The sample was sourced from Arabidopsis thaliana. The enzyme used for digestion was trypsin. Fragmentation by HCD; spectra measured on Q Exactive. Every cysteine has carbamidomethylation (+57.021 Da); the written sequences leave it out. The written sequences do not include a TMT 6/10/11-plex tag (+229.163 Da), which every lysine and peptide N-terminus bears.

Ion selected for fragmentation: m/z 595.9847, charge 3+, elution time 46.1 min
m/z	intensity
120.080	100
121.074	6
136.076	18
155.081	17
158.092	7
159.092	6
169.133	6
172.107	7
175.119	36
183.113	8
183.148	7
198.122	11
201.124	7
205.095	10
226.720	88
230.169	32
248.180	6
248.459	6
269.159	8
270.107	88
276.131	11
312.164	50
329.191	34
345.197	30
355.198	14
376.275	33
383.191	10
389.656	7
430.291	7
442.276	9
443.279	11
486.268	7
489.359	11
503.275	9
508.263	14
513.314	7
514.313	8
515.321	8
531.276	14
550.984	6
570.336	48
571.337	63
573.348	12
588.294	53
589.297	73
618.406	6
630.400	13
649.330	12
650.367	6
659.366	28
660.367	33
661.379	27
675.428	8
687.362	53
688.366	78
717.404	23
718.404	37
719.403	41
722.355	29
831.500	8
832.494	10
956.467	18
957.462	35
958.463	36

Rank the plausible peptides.
DWGVPGDLFGALPGR (0.99)

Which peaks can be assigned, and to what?
120.080 -> Imm-F; 270.107 -> int PGD; 687.362 -> b4; 588.294 -> b3; 312.164 -> y3-NH3; 570.336 -> y6; 175.119 -> y1; 329.191 -> y3; 230.169 -> tag ion; 345.197 -> b1; 659.366 -> a4; 717.404 -> y7; 956.467 -> b7; 531.276 -> b2; 276.131 -> int FGA; 383.191 -> int PGDL; 503.275 -> a2; 442.276 -> y4; 513.314 -> y5; 158.092 -> y1-NH3; 159.092 -> Imm-W

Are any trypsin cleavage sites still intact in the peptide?
The peptide contains none.